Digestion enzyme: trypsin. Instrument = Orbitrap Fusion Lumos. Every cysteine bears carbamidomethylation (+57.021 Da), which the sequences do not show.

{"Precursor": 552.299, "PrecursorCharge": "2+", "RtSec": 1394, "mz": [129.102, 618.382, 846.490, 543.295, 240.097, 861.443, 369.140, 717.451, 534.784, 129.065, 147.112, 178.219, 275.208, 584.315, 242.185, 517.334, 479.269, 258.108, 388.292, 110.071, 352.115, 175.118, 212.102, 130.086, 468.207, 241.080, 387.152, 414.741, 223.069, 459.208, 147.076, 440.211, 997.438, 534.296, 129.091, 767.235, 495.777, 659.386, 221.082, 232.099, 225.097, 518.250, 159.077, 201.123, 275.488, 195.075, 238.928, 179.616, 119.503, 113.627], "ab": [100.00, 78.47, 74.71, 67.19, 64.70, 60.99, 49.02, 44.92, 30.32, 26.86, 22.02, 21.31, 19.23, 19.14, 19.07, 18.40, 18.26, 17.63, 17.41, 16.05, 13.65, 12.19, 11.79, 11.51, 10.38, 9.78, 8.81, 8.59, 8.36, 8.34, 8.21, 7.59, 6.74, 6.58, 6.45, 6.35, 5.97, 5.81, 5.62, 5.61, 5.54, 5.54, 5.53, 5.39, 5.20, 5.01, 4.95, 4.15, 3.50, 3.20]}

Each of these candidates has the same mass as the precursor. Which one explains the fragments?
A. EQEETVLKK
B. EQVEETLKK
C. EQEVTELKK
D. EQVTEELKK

C, sequence EQEVTELKK. b and y ions matched: 7 for A, 6 for B, 9 for C and 6 for D.

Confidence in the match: 99%
Peaks accounted for:
129.102: y1-H2O
130.086: y1-NH3
147.112: y1
201.123: int(VT)
240.097: b2-H2O
241.080: b2-NH3
242.185: int(LK)
258.108: b2
275.208: y2
369.140: b3-H2O
387.152: b3
388.292: y3
414.741: y7-H2O++
459.208: int(EVTE)
468.207: b4-H2O
479.269: y8-NH3++
517.334: y4
543.295: parent-H2O++
618.382: y5
717.451: y6
846.490: y7